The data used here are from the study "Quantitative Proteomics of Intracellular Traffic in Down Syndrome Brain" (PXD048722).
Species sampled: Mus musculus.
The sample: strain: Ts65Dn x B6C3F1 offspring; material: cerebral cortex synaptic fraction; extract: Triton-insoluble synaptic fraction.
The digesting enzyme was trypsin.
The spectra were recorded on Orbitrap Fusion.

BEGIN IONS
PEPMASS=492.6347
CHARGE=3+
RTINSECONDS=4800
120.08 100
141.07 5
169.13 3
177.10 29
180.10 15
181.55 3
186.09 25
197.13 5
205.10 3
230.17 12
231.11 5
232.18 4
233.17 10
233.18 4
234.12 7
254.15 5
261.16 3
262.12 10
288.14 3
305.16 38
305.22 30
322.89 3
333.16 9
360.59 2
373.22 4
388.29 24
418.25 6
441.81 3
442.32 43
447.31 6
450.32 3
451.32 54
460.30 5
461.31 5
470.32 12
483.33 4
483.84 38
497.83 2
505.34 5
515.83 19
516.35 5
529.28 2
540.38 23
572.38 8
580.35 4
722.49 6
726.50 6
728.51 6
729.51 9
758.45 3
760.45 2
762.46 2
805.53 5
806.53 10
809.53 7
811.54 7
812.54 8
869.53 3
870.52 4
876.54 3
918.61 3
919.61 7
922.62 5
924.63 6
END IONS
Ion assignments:
- 451.32: y1 +K(tmtpro)
- 442.32: y2^2+ +K(tmtpro)
- 515.83: y3^2+ +M(ox)
- 572.38: y4^2+ +L
- 186.09: b3 +AGG
- 333.16: b4 +F
- 483.84: y3-CH4SO^2+
- 540.38: y4-CH4SO^2+
- 529.28: b6-CH4SO
- 305.16: a4
- 262.12: int(GGF)
- 120.08: imm(F)
- 305.22: cleaved tag
Sequence: AGGFLM(ox)K(tmtpro)K(tmtpro)
Confidence in the match: secure, 99%
PTMs: oxidation on M6, a TMTpro tag on K7 and a TMTpro tag on K8
Formula: C55[13C]14H116N12[15N]4O16S
Monoisotopic mass: 1474.8827 Da
Precursor mass error: -0.3 ppm
Cleavages seen: 5 of 7
From protein: Phosphoglycerate kinase 1 (Pgk1, P09411)
Measured neutral mass: 1474.882 Da
Residues whose order the peaks leave open: A1-G3